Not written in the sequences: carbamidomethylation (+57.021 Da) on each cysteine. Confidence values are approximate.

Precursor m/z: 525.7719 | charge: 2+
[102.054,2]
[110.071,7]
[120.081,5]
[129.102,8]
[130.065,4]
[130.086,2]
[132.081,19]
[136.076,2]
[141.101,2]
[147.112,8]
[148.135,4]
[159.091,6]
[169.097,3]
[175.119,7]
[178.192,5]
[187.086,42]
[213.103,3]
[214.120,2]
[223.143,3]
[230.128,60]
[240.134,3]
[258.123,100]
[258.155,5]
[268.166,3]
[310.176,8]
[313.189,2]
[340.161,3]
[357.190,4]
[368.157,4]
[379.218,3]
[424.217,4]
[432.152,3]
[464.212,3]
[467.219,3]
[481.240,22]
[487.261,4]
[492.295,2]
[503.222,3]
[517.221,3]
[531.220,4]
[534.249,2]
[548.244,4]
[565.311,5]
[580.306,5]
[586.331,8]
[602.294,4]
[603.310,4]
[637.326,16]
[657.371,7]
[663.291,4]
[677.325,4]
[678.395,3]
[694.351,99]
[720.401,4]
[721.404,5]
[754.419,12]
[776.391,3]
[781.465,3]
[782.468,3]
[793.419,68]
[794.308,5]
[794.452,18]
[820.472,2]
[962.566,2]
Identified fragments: y1+ 147.112; y2+ 310.176; y3+ 424.217; y4+ 481.240; y5+ 580.306; y6+ 637.326; y7+ 694.351; y8+ 793.419; b2+ 258.123; b3+ 357.190; y1-H2O+ 129.102; y1-NH3+ 130.086; y4-NH3+ 464.212; y7-NH3+ 677.325; y8-NH3+ 776.391; a2+ 230.128; int(VGG) 214.120; int(VGGV) 313.189; imm. Y 136.076; imm. W 159.091
Assignment: AWVGGVGNYK
Confidence: near certain
Could also be: nothing close
Mods: none
Chemical formula: C49H71N13O13
Theoretical neutral mass: 1049.5294 Da
Precursor error: -0.2 ppm
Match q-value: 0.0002
Stretches of unproven order: A1-W2

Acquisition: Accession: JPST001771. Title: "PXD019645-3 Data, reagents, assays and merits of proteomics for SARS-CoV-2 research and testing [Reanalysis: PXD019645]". The study provides deep proteomes of cell line models used in SARS-CoV-2 research (Calu-3, Caco-2, ACE2-transfected A549, Vero E6) and follows proteome changes upon SARS-CoV-2 infection of Vero E6 cells. It also builds spectral libraries for DIA and PRM assays of viral proteins. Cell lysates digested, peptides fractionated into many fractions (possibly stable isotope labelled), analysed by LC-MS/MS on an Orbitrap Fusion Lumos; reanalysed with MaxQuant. Proteolysis: trypsin. Instrument for these spectra: Orbitrap Fusion Lumos.